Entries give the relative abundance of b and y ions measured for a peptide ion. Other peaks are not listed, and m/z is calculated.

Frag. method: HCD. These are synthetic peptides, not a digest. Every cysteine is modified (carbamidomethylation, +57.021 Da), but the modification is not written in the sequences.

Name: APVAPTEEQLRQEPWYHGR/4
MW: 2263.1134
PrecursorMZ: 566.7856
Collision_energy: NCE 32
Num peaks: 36
169.10 36 b2
175.12 4 y1
185.10 4 y3++
232.14 6 y2
266.63 3 y4++
268.17 37 b3
339.20 17 b4
359.67 1 y5++
369.20 17 y3
408.20 16 y6++
490.58 1 y11+++
532.26 21 y4
533.60 1 y12+++
576.61 1 y13+++
610.30 6 y14+++
614.80 6 y9++
642.65 100 y15+++
660.85 1 b12++
666.33 20 y16+++
671.34 7 y10++
699.35 1 y17+++
718.34 7 y5
725.37 3 b13++
731.70 1 y18+++
735.37 14 y11++
773.90 1 b14++
799.89 22 y12++
815.39 21 y6
864.42 41 y13++
914.94 65 y14++
923.45 1 b9
944.44 1 y7
963.47 26 y15++
998.98 6 y16++
1048.52 1 y17++
1072.50 2 y8

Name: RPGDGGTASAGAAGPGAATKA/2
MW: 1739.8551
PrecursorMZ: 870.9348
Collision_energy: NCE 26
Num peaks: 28
218.15 16 y2
254.16 8 b2
319.20 20 y3
390.23 13 y4
426.21 55 b4
518.29 4 y6
540.25 4 b6
563.77 5 b14++
615.35 12 y7
640.80 13 b16++
641.30 9 b7
672.37 25 y8
676.32 19 b17++
711.84 21 b18++
712.34 12 b8
743.40 7 y9
762.36 21 b19++
826.41 23 b20++
870.41 100 b10
927.43 7 b11
998.47 14 b12
1029.53 6 y13
1069.50 40 b13
1126.52 33 b14
1315.66 32 y17
1351.63 17 b17
1422.67 14 b18
1523.72 11 b19

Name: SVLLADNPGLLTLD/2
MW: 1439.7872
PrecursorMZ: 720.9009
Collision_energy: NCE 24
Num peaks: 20
134.04 6 y1
187.11 46 b2
247.13 100 y2
300.19 92 b3
348.18 41 y3
413.28 47 b4
461.26 24 y4
484.31 23 b5
599.34 16 b6
713.38 25 b7
728.42 65 y7
842.46 12 y8
867.46 13 b9
957.49 5 y9
980.54 38 b10
1028.53 20 y10
1093.63 25 b11
1141.61 12 y11
1194.67 29 b12
1254.69 4 y12

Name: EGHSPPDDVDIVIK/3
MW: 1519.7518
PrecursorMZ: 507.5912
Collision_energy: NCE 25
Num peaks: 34
147.11 10 y1
236.68 1 y4++
254.61 4 b5++
260.20 13 y2
294.19 2 y5++
303.14 3 b6++
324.13 3 b3
343.73 8 y6++
359.27 14 y3
360.65 10 b7++
401.24 2 y7++
411.16 10 b4
418.16 27 b8++
467.70 6 b9++
472.35 19 y4
508.22 10 b5
525.21 8 b10++
555.81 4 y10++
581.75 4 b11++
587.38 100 y5
599.32 1 y11++
631.29 1 b12++
686.44 22 y6
687.83 1 b13++
696.36 1 y13++
720.29 7 b7
801.47 31 y7
835.32 39 b8
916.50 17 y8
934.39 2 b9
1013.55 3 y9
1049.42 5 b10
1162.50 1 b11
1261.57 1 b12

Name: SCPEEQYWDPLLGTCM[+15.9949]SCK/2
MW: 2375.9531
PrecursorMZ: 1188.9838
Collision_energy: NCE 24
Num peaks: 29
147.11 1 y1
248.07 11 b2
307.14 3 y2
394.18 3 y3
474.17 4 b4
541.21 2 y4
603.21 10 b5
701.24 8 y5
731.27 13 b6
802.29 7 y6
859.31 55 y7
894.33 28 b7
952.40 3 y15++
972.39 23 y8
1065.45 100 y17++
1080.41 15 b8
1085.48 4 y9
1145.47 3 y18++
1182.53 80 y10
1195.44 29 b9
1297.56 45 y11
1405.57 7 b11
1483.64 33 y12
1518.66 14 b12
1575.68 2 b13
1646.70 20 y13
1676.73 2 b14
1774.76 6 y14
1903.80 2 y15

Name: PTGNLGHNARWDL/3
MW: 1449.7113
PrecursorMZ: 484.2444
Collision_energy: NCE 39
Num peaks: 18
132.10 35 y1
199.11 19 b2
247.13 5 y2
256.13 6 b3
339.17 4 b7++
370.17 24 b4
456.23 36 y7++
484.74 27 y8++
541.28 8 y9++
589.31 20 y4
626.81 5 y11++
660.35 45 y5
677.34 10 b7
774.39 100 y6
911.45 45 y7
968.47 90 y8
1081.55 18 y9
1195.60 4 y10